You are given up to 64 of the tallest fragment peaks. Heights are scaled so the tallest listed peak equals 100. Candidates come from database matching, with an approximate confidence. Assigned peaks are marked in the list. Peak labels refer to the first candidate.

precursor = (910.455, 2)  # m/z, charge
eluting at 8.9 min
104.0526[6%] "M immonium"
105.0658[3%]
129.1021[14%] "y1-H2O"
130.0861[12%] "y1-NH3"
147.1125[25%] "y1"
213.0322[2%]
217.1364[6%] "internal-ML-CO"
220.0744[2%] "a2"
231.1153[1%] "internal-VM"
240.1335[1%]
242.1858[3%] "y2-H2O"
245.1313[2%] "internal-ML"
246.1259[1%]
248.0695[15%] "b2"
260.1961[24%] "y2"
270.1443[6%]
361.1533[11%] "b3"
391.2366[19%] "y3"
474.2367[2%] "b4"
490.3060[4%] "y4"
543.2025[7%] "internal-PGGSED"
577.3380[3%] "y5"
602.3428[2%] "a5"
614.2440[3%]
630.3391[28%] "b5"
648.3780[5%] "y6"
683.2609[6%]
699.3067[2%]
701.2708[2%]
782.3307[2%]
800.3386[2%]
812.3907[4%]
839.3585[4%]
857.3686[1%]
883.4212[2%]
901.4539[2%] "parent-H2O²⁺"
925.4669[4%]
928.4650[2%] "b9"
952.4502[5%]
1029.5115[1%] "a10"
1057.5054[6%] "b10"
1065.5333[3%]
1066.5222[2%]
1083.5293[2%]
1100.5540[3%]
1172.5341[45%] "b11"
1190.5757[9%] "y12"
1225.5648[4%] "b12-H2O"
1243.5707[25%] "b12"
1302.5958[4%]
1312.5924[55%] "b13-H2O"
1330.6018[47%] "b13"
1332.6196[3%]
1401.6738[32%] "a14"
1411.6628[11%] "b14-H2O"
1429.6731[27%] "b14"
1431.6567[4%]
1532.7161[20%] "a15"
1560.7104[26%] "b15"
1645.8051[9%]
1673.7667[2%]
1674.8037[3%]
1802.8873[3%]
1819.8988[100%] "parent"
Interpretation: SC(+57.02)ILRPGGSEDASVMLK, probability 0.99
PTMs: carbamidomethylation on C2; Molecular formula: C75H130N22O26S2; Explained intensity: 87%; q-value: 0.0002; Measured neutral mass: 1818.895 Da; Residues the ladder does not order: S1-C2, P6-S9

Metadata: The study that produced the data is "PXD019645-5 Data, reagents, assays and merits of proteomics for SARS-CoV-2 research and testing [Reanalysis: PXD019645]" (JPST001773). Proteins were proteolysed with trypsin. Acquisition was done on Orbitrap Fusion Lumos.